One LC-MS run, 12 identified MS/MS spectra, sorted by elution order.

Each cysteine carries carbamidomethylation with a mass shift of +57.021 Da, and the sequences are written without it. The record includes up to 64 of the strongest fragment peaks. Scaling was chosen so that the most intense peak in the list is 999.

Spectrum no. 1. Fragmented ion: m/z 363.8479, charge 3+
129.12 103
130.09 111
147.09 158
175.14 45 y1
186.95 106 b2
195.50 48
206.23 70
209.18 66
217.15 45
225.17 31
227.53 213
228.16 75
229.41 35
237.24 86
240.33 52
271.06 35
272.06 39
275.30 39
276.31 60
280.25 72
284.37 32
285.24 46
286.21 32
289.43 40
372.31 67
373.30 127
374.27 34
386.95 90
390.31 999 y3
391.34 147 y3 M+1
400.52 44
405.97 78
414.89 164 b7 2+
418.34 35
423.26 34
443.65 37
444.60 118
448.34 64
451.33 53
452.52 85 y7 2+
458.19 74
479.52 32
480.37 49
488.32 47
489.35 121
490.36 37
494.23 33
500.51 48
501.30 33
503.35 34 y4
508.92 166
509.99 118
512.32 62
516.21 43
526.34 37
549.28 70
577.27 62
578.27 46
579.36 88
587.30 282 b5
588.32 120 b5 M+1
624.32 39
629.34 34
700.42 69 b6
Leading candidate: ADRDEIQSR
Confidence in the match: almost certain
Next best: n/a
Modifications: none | Bonds covered: 5 of 8 | Neutral mass: 1088.522 Da

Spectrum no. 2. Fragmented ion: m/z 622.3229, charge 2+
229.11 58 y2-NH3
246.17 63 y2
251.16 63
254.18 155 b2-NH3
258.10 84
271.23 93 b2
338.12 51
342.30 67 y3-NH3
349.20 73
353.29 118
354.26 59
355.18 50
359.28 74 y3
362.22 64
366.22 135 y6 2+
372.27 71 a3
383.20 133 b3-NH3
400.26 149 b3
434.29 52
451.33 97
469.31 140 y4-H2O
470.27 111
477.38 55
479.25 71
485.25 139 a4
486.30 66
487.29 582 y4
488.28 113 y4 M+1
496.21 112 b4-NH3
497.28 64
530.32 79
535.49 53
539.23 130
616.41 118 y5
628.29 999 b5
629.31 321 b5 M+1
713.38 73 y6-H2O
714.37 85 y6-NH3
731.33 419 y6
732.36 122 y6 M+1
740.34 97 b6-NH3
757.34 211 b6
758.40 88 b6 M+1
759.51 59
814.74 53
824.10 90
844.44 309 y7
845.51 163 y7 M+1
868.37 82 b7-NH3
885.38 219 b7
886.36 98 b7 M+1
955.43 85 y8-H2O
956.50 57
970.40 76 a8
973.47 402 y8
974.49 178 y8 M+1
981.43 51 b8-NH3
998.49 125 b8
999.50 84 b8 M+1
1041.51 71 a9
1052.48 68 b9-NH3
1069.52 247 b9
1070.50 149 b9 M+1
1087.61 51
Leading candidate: NREIDEQIAR
Confidence in the match: almost certain
Next best: n/a
Modifications: none | Bonds covered: 8 of 9 | Neutral mass: 1242.631 Da

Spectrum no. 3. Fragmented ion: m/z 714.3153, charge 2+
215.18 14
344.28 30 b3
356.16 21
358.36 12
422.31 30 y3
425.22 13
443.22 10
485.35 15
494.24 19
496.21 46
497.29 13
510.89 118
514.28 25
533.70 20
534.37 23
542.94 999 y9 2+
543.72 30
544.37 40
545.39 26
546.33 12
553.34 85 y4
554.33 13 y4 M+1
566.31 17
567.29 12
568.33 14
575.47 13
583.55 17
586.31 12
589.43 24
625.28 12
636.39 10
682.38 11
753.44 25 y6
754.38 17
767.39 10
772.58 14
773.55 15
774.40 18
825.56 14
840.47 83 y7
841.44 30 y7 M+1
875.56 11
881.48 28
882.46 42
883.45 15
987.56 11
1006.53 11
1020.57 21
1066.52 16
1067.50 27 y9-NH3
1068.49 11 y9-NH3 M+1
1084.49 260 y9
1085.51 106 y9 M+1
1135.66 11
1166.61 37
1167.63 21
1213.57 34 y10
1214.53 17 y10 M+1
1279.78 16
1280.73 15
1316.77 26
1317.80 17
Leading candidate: TLEPM[+15.9949]SAEMM[+15.9949]QK
Confidence in the match: highly likely
Next best: TLEPM[+15.9949]SAEM[+15.9949]MQK [less likely]
Localization is not certain.
Modifications: oxidation on M5 and oxidation on M10 | Bonds covered: 6 of 11 | Neutral mass: 1426.616 Da

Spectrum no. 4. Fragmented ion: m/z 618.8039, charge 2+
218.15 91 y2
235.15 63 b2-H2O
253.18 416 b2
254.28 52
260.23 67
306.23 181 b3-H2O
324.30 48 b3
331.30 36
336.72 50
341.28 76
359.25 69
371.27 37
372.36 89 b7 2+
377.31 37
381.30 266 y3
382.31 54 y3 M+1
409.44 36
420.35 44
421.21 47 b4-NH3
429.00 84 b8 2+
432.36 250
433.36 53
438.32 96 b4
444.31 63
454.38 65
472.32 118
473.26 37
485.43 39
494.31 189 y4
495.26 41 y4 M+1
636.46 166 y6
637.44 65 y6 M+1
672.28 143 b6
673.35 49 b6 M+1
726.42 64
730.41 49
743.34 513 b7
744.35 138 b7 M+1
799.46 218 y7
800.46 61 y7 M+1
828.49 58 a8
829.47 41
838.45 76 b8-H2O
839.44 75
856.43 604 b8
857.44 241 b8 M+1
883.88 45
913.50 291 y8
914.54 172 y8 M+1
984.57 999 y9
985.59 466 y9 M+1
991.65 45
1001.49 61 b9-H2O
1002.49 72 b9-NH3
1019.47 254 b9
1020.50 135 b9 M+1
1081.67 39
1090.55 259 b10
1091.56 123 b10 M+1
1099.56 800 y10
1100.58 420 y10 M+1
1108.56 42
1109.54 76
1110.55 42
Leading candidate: HDANYAALYAK
Confidence in the match: almost certain
Next best: n/a
Modifications: none | Bonds covered: 10 of 10 | Neutral mass: 1235.593 Da

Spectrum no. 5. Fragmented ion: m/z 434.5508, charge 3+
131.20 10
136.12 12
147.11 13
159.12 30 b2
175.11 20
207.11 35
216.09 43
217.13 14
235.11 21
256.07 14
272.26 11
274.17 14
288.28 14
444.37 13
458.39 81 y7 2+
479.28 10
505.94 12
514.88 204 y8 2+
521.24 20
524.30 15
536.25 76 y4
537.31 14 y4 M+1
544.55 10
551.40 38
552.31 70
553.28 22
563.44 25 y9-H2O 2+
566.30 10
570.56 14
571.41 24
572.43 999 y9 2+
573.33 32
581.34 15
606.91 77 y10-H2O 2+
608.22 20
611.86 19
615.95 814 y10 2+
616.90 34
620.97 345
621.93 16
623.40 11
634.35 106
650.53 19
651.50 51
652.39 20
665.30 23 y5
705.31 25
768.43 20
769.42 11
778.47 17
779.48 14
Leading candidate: ASDIHIEPYEK
Confidence in the match: almost certain
Next best: n/a
Modifications: none | Bonds covered: 6 of 10 | Neutral mass: 1300.631 Da

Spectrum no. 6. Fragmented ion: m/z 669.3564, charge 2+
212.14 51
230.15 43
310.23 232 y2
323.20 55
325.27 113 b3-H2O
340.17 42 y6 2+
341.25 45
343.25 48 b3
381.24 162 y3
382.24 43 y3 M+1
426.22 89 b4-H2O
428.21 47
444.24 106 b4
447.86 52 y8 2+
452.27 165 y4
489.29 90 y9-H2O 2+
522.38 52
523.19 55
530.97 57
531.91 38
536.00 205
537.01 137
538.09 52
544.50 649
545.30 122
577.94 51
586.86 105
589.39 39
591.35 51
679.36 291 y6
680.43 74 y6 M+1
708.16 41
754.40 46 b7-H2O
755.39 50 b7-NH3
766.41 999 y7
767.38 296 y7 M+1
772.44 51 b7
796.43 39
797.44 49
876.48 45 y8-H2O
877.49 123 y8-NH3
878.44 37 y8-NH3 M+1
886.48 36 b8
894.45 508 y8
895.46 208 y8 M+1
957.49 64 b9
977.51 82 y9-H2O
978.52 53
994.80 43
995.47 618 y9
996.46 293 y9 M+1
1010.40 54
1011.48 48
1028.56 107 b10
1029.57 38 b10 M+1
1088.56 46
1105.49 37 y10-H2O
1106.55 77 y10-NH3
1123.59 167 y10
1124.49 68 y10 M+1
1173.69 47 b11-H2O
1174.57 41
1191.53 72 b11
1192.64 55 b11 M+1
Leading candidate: LTQTQSLNAAYK
Confidence in the match: almost certain
Next best: n/a
Modifications: none | Bonds covered: 10 of 11 | Neutral mass: 1336.698 Da

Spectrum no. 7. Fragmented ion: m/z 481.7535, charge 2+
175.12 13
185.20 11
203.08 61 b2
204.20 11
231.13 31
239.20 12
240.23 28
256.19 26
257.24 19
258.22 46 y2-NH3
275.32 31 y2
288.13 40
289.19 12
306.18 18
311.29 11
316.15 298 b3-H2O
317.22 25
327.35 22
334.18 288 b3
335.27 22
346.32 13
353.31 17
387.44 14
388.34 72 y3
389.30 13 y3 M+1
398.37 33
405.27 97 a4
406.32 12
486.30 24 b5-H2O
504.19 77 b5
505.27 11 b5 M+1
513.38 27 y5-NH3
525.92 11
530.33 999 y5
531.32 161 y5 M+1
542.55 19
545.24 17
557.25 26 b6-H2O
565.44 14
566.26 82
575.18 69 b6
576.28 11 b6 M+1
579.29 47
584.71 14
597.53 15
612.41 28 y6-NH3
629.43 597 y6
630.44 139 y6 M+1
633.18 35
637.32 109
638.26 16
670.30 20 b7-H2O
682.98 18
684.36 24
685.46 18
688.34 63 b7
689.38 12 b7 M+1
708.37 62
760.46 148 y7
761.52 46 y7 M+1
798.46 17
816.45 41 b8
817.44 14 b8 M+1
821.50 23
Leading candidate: DSMVAALQK
Confidence in the match: almost certain
Next best: n/a
Modifications: none | Bonds covered: 7 of 8 | Neutral mass: 961.492 Da

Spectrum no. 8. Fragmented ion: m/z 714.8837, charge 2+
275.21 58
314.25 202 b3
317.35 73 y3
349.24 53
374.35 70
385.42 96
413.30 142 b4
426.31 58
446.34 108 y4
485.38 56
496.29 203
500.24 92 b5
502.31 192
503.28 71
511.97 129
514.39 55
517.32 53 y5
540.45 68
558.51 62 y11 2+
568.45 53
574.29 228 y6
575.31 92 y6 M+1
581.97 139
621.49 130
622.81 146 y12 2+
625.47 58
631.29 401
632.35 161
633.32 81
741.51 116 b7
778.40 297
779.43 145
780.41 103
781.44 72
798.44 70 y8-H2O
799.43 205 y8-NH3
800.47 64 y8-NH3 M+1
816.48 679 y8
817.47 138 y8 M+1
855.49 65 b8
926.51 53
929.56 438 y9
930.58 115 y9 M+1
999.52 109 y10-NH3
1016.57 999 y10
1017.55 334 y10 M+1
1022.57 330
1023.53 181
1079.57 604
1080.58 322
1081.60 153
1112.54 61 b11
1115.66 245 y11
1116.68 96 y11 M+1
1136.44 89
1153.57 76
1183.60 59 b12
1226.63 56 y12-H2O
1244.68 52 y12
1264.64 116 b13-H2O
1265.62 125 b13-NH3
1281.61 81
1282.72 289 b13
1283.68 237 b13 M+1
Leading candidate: LAEVSLQNGAEAVK
Confidence in the match: highly likely
Next best: n/a
Modifications: none | Bonds covered: 12 of 13 | Neutral mass: 1427.753 Da

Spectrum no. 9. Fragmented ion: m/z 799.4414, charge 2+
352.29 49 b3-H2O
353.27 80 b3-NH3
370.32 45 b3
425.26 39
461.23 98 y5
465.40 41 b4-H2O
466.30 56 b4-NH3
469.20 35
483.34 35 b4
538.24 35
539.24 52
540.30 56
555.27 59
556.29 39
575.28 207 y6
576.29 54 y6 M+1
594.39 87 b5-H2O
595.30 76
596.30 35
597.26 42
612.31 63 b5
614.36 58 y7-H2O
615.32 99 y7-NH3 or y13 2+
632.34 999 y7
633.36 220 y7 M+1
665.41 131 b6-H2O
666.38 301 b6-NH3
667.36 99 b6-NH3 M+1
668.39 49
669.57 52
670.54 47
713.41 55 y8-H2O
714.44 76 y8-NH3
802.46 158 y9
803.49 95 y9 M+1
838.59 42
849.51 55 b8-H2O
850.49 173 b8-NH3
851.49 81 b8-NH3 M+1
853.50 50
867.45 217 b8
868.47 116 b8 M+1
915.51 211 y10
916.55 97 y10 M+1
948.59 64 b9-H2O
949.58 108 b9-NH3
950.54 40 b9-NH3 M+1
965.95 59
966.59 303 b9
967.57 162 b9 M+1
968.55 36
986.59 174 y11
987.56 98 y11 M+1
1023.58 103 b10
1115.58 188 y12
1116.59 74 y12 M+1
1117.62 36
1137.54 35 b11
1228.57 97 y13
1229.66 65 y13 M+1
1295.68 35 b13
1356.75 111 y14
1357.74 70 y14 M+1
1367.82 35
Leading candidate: QIQIEAIAVGNGTAGR
Confidence in the match: almost certain
Next best: n/a
Modifications: none | Bonds covered: 11 of 15 | Neutral mass: 1596.868 Da

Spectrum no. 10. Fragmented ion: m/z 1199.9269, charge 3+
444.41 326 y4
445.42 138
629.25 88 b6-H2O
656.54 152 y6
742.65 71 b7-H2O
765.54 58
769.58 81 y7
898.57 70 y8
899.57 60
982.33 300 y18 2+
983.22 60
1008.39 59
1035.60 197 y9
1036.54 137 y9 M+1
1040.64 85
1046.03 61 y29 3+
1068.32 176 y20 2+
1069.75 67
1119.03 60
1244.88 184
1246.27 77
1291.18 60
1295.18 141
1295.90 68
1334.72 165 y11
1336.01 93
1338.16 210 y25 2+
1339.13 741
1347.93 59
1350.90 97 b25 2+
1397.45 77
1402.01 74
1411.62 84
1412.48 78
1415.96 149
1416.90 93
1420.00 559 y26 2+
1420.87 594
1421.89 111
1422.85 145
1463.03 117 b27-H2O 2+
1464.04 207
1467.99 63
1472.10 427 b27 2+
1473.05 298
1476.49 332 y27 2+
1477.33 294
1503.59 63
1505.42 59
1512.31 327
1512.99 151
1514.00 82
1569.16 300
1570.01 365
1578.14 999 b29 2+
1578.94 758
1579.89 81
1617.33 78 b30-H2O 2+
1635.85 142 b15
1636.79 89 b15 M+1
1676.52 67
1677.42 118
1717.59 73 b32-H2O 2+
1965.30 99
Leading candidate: EGFELALYSTSQHGDGSLANVSWLHELPDPVTK
Confidence in the match: highly likely
Next best: n/a
Modifications: none | Bonds covered: 12 of 32 | Neutral mass: 3596.759 Da

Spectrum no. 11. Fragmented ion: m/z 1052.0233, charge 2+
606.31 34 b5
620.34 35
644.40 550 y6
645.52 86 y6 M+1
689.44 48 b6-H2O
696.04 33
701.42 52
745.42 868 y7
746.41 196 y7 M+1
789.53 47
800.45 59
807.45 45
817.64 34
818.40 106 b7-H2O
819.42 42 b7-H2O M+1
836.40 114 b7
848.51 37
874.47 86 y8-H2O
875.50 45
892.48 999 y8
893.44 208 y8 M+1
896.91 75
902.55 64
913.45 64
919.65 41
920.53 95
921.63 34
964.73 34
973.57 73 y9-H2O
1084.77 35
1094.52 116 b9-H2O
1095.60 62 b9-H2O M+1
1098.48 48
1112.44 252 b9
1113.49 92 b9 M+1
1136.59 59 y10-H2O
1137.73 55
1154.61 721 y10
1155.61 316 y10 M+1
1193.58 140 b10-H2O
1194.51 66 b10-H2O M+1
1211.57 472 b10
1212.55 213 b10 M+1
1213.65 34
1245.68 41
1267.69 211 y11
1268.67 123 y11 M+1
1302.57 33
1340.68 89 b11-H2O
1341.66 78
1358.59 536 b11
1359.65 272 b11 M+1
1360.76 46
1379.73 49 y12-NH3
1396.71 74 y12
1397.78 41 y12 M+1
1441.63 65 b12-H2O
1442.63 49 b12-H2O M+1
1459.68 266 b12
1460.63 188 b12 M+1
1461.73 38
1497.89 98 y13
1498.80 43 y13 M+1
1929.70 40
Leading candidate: TDLFETEIYVFTPTGDVR
Confidence in the match: highly likely
Next best: n/a
Modifications: none | Bonds covered: 8 of 17 | Neutral mass: 2102.032 Da

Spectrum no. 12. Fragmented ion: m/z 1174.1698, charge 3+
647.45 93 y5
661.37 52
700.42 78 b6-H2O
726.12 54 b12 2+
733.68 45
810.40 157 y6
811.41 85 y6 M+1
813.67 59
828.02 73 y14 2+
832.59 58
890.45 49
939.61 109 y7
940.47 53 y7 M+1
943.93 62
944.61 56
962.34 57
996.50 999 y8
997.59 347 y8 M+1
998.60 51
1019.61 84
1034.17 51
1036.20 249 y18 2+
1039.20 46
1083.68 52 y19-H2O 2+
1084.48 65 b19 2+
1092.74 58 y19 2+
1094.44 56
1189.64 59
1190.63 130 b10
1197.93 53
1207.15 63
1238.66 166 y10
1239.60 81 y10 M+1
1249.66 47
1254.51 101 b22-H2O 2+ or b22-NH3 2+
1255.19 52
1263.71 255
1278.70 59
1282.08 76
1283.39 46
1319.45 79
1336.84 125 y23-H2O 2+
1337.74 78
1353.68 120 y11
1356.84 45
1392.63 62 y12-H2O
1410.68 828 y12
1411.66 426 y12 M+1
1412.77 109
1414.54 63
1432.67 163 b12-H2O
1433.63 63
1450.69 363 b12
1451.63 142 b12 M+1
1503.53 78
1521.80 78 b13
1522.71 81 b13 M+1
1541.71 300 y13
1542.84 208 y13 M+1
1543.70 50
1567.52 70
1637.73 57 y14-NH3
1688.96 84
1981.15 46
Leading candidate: EKDESELEDDFIADDDLMGDEIGEYEEELK
Confidence in the match: highly likely
Next best: n/a
Modifications: none | Bonds covered: 13 of 29 | Neutral mass: 3519.488 Da

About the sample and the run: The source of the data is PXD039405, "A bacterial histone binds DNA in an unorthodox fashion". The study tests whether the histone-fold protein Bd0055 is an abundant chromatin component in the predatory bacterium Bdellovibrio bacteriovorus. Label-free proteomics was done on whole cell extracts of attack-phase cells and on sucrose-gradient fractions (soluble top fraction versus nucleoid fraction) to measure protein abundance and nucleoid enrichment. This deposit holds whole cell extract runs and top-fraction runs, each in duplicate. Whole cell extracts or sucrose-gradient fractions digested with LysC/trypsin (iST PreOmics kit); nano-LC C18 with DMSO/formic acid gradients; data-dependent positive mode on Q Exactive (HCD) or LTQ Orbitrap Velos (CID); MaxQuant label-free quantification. Sample conditions: organism: Bdellovibrio bacteriovorus; material: cells; extract: sucrose gradient top fraction (soluble cytosolic proteins); method: LTQ Orbitrap Velos, CID, 120 min stepped gradient. Enzyme used for proteolysis: trypsin. Precursor fragmentation: CID. Fragment tolerance: 0.5 m/z.